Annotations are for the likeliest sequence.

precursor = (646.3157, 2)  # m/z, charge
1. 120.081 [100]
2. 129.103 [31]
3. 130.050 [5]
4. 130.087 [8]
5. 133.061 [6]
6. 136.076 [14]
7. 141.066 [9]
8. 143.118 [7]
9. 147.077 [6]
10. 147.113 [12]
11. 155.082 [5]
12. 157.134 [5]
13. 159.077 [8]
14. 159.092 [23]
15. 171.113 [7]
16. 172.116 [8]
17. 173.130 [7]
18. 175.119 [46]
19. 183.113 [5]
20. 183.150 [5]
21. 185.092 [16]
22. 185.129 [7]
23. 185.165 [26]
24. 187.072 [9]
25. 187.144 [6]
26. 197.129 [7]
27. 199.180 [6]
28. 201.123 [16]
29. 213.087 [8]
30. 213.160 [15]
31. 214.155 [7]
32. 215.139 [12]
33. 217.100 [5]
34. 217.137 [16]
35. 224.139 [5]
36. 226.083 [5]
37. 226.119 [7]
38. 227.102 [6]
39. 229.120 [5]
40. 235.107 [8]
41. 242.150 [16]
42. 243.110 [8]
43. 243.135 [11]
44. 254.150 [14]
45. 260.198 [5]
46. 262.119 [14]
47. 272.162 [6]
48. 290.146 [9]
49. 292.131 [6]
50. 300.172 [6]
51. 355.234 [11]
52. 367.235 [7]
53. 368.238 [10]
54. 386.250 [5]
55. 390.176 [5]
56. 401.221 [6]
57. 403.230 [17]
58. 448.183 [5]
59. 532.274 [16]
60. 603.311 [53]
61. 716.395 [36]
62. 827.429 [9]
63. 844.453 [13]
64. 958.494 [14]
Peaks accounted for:
y1 +R	175.119
y2 +D	290.146
y3 +L	403.230
y4 +E	532.274
y5 +A	603.311
y6 +L	716.395
y7 +Q	844.453
y8 +N	958.494
b2 +AD	187.072
b4 +FN	448.183
y7-NH3	827.429
a2	159.077
internal LA-CO	157.134
internal LA	185.129
internal LD-CO	201.123
internal QL-CO	214.155
internal EL-CO	215.139
internal LD	229.120
internal QL	242.150
internal NQ	243.110
internal EL	243.135
internal FN	262.119
internal FNQ	390.176
imm. F	120.081
Assignment: ADFNQLAELDR (prob. 0.99)
Elemental formula: C55H86N16O20
Theoretical neutral mass: 1290.6204 Da
Error: -2.8 ppm
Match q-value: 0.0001
Source protein: Spectrin alpha chain, non-erythrocytic 1 (Sptan1, P16546)
Residues: 2145-2155
Observed mass: 1290.617 Da
Cleavage: one end was not made by the enzyme

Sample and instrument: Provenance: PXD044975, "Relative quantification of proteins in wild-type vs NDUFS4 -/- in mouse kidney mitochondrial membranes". The sample was obtained from Mus musculus. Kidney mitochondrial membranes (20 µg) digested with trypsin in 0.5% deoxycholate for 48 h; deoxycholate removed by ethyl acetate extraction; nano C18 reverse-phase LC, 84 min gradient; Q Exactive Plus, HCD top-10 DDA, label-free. The sample: material: kidney mitochondrial membranes; genotype: Ndufs4 knockout (-/-); health: Leigh syndrome model; time: age 4-5 weeks. Digestion of the proteins employed trypsin. MS2 fragmentation method: HCD.